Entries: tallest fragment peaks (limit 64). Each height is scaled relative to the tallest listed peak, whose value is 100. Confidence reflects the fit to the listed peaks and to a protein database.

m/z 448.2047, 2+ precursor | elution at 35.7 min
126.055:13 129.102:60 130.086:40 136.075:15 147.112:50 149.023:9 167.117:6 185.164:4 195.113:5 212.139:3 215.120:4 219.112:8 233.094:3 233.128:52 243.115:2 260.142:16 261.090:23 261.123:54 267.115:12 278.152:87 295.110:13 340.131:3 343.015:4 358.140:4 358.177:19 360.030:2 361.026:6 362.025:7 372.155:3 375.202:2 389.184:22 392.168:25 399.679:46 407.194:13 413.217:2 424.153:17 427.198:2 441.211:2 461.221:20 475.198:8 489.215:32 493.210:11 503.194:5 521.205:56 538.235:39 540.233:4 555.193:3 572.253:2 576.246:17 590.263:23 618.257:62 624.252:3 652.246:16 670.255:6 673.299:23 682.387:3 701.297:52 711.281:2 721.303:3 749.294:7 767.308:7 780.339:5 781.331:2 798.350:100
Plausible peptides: {"PPYMEMK": 0.99}
Error: -3.5 ppm; Share of listed intensity explained: 79%; Organism: Homo sapiens
Annotated peaks:
ion	m/z
y1-18	129.102
y1-17	130.086
Imm-Y	136.075
y1	147.112
a2	167.117
b2	195.113
internal ME-28	233.094
y2-18	260.142
internal ME	261.090
y2-17	261.123
internal YM-28	267.115
y2	278.152
internal YM	295.110
b3	358.177
y3-18	389.184
y6^2	399.679
y3	407.194
internal YME	424.153
a4	461.221
b4	489.215
y4-17	521.205
y4	538.235
internal YMEM	555.193
a5	590.263
b5	618.257
internal PYMEM	652.246
y5	701.297
a6	721.303
b6	749.294
y6-18	780.339
y6	798.350

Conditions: Sampled organism(s): Homo sapiens. Acquired with HCD fragmentation.